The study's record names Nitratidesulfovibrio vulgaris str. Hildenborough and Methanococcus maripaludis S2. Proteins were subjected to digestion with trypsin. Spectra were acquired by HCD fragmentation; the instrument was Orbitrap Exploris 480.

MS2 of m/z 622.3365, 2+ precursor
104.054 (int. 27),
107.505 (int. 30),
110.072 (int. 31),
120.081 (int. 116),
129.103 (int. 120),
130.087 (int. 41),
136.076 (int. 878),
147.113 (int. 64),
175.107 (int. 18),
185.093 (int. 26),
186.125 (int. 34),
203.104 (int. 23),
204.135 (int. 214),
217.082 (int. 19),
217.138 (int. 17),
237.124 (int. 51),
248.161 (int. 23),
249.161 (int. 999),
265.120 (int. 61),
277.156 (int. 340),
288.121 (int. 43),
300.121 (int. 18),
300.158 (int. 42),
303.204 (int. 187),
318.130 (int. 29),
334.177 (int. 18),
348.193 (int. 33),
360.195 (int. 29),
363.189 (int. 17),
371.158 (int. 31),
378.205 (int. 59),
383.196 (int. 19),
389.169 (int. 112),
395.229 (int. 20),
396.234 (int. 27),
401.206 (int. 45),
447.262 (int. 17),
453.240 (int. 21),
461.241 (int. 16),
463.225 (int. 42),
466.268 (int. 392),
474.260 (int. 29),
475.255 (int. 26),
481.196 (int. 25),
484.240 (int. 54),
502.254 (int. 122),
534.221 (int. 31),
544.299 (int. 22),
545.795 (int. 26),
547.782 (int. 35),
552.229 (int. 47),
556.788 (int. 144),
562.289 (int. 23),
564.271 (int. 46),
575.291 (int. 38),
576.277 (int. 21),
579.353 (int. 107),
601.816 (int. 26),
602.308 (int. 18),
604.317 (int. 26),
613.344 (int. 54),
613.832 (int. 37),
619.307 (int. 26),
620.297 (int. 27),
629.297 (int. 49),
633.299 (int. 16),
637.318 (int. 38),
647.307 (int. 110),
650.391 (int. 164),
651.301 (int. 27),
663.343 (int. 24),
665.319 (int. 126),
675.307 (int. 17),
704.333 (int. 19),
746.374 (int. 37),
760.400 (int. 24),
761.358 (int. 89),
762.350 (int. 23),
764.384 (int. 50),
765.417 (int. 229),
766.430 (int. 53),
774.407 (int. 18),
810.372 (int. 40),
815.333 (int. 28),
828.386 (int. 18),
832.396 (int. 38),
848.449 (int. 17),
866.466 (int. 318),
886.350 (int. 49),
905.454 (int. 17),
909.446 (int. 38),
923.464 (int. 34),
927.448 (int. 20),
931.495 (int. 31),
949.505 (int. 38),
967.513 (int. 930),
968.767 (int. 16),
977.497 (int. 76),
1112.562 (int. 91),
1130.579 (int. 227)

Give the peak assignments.
y1 (147.11) | y2 (204.14) | y3 (303.20) | y4 (466.27) | y5 (579.35) | y6 (650.39) | y7 (765.42) | y8 (866.47) | y9 (967.51) | y10 (1130.58) | b2 (277.16) | b3 (378.21) | b6 (665.32) | y1-H2O (129.10) | y1-NH3 (130.09) | y2-H2O (186.13) | y8-H2O (848.45) | y9-H2O (949.51) | y9-H2O 2+ (475.26) | y10-H2O (1112.56) | y10-H2O 2+ (556.79) | b3-H2O (360.20) | b4-H2O (461.24) | b6-H2O (647.31) | b8-H2O (923.46) | a2 (249.16) | a6 (637.32) | int TT-CO (175.11) | int TT-H2O (185.09) | int TT (203.10) | int TD (217.08) | int YT-CO (237.12) | int YT (265.12) | int TDA (288.12) | int TTD-H2O (300.12) | int DAI (300.16) | int TTD (318.13) | int AIY (348.19) | int TTDA (389.17) | int TDAI (401.21) | int AIYV (447.26) | int YTTD (481.20) | imm. Y (136.08)

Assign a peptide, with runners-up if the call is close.
  IYTTDAIYVGK, 99%

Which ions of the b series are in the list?
b2, b3 and b6.

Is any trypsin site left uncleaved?
There are none.